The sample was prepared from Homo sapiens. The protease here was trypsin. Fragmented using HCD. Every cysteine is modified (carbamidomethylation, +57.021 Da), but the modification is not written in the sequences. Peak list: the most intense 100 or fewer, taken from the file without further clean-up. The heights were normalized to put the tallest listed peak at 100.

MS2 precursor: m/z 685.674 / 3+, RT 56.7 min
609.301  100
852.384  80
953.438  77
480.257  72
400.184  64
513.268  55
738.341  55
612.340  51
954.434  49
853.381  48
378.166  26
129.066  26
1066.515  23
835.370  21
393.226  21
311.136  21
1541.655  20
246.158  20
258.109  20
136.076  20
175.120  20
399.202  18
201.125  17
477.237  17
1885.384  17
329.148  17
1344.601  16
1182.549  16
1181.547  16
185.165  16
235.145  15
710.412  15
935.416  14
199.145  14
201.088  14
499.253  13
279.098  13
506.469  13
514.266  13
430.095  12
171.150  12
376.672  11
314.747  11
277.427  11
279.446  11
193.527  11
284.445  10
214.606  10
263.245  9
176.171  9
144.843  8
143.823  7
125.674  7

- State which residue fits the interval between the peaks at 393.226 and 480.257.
  It works out to 87.031, which fits serine (S) (residue mass 87.032).

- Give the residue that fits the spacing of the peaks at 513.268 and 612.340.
  Observed difference: 99.072. Matching residue: valine (V). Residue mass: 99.068.

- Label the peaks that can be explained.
  175.120 y(1) +R | 246.158 y(2) +A | 393.226 y(3) +F | 480.257 y(4) +S | 609.301 y(5) +E | 738.341 y(6) +E | 852.384 y(7) +N | 953.438 y(8) +T | 1066.515 y(9) +I | 1181.547 y(10) +D | 1344.601 y(11) +Y | 129.066 b(2) +GA | 258.109 b(3) +Q[+0.9840] | 329.148 b(4) +A | 400.184 b(5) +A | 513.268 b(6) +I | 612.340 b(7) +V | 935.416 y(8)-H2O | 311.136 b(4)-H2O | 171.150 int VV-CO | 199.145 int VV | 201.088 int AQ[+0.9840] | 279.098 int YD | 378.166 int VYD | 477.237 int VVYD | 136.076 immonium Y | 514.266 b(6) 13C | 853.381 y(7) 13C | 954.434 y(8) 13C | 1182.549 y(10) 13C

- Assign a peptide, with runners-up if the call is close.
  GAQ[+0.9840]AAIVVYDITNEESFAR
Certainty: almost certain, 99%
Could also be: none found

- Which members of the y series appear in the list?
  y1, y2, y3, y4, y5, y6, y7, y8, y9, y10 and y11.

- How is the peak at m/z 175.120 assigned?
  The signal at m/z 175.120 is annotated y(1): the last residue (R), charge 1+.

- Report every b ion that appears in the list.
  b2, b3, b4, b5, b6 and b7.